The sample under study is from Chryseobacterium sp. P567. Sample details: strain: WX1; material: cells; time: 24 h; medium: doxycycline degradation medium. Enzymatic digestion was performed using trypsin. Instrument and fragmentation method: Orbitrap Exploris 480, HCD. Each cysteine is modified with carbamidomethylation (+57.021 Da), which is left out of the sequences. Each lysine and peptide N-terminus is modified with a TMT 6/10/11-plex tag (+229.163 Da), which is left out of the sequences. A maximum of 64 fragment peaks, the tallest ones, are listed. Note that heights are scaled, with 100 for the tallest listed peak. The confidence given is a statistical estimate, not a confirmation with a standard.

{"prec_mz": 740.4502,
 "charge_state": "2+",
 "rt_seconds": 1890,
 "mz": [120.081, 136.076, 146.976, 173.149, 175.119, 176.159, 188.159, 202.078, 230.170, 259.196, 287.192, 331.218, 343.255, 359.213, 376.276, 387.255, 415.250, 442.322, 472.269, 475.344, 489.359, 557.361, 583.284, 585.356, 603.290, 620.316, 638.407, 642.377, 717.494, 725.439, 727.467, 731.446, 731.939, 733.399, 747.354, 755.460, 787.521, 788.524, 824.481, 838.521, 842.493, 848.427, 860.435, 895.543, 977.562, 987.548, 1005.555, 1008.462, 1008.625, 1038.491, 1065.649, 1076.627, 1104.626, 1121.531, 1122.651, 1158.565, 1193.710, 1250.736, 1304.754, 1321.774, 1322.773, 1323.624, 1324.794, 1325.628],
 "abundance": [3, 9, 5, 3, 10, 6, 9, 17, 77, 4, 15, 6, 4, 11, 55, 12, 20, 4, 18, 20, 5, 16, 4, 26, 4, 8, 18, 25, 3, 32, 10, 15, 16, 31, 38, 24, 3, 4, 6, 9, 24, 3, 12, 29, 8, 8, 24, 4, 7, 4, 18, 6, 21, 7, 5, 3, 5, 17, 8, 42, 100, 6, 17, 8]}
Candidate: GQGLGLSYVK - high, 99%
PTMs: only the fixed ones
Molecular formula: C62[13C]8H116N14[15N]2O18
Monoisotopic mass: 1478.8863 Da
Explained intensity: 58%
Cleavages seen: 9 of 9
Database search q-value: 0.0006
Ion assignments: 230.170: whole tag; 376.276: y1+; 725.439: y4+; 895.543: y6+; 585.356: b4+; 642.377: b5+; 842.493: b7+; 1005.555: b8+; 755.460: b6+; 1104.626: b9+; 415.250: b2+; 475.344: y2+; 1065.649: y8+; 472.269: b3+; 638.407: y3+; 731.939: prec-NH3++; 557.361: a4+; 731.446: prec-H2O++; 287.192: b1+; 387.255: a2+; 727.467: a6+; 838.521: y5+; 136.076: Imm-Y; 977.562: a8+; 987.548: b8-H2O+; 1008.625: y7+; 824.481: b7-H2O+; 1076.627: a9+; 1193.710: y9+; 259.196: a1+
Probable co-eluting peptide: ELCDLPSNFR (2+, m/z 740.37): 175.119: y1+; 620.316: y5+; 733.399: y6+; 747.354: b4+; 848.427: y7+; 860.435: b5+; 1008.462: y8+; 1158.565: b8+